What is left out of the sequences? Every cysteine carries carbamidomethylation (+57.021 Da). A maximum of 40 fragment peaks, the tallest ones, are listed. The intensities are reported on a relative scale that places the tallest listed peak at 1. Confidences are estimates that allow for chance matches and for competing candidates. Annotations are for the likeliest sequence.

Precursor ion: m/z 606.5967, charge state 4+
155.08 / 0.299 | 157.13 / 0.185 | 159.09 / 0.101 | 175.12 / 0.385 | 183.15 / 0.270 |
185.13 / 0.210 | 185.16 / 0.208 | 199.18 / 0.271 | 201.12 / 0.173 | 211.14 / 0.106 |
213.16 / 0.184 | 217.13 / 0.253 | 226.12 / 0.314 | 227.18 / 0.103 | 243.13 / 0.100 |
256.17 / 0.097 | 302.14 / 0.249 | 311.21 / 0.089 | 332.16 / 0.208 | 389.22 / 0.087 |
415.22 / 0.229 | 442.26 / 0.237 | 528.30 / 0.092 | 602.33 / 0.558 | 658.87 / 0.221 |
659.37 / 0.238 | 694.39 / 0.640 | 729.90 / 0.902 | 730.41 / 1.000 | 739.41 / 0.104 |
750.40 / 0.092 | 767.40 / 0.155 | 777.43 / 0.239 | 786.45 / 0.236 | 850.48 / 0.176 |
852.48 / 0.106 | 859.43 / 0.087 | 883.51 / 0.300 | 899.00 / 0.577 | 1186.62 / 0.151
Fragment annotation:
m/z 730.41: y12 2+ 13C
m/z 729.90: y12 2+
m/z 694.39: y11 2+
m/z 899.00: y16 2+
m/z 602.33: y9 2+
m/z 175.12: y1
m/z 226.12: internal PGA
m/z 155.08: internal PG
m/z 199.18: a2
m/z 183.15: internal LP-CO
m/z 302.14: internal SDV
m/z 659.37: y10 2+ 13C
m/z 786.45: y13 2+
m/z 415.22: internal LSDV
m/z 658.87: y10 2+
m/z 185.13: internal AI
m/z 157.13: internal AI-CO
m/z 850.48: y15 2+
m/z 201.12: internal LS
m/z 1186.62: y9-NH3
m/z 852.48: b9
m/z 211.14: internal LP
m/z 227.18: b2
m/z 243.13: internal EL
m/z 256.17: internal AIA
m/z 528.30: b5
Hits:
#1 ILSDVVPGAIAALPEELRQYIR (probable, 90%)
Formula: C110H183N29O32
Monoisotopic mass: 2422.3584 Da
Intensity explained: 77%
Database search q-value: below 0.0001
Organism: Ruegeria pomeroyi
Observed mass: 2422.358 Da

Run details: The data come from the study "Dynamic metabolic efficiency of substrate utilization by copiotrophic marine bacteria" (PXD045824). Species listed for the study: Alteromonas macleodii and Ruegeria pomeroyi DSS-3. Sample conditions: strain: DSS-3; material: cells; medium: glucose + acetate. Proteins were cut into peptides with trypsin. The instrument was Orbitrap Fusion.